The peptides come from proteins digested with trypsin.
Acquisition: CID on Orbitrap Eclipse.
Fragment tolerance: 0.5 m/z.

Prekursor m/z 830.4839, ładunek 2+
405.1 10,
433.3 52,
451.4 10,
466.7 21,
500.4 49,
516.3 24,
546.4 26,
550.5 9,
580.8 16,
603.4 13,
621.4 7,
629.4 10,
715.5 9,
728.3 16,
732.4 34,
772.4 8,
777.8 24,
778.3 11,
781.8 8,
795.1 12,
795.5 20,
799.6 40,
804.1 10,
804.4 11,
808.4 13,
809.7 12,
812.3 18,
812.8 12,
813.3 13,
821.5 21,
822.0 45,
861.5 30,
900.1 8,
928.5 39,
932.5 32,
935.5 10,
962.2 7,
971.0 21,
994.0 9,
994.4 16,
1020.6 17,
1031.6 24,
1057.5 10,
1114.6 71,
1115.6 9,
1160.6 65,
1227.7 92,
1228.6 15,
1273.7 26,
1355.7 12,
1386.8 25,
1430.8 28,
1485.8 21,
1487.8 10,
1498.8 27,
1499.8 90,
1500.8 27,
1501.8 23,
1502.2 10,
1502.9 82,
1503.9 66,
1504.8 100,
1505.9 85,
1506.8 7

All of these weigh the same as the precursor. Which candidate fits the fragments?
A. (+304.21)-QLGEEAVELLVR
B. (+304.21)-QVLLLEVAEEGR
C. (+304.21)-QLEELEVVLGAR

A. Matches (b and y ions) = 19 for A, 4 for B and 6 for C.

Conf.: secure
Ion assignments:
y11: 1227.7
y10: 1114.6
b8: 1160.6
b1: 433.3
y4: 500.4
precursor-H2O++: 822.0
y7: 799.6
y8: 928.5
b4: 732.4
b6: 932.5
b5: 861.5
b2: 546.4
b9: 1273.7
b10: 1386.8
b7: 1031.6
b11: 1485.8
y6: 728.3
y11 M+1: 1228.6
b3: 603.4
y5: 629.4
y9: 1057.5
b4-NH3: 715.5
y10 M+1: 1115.6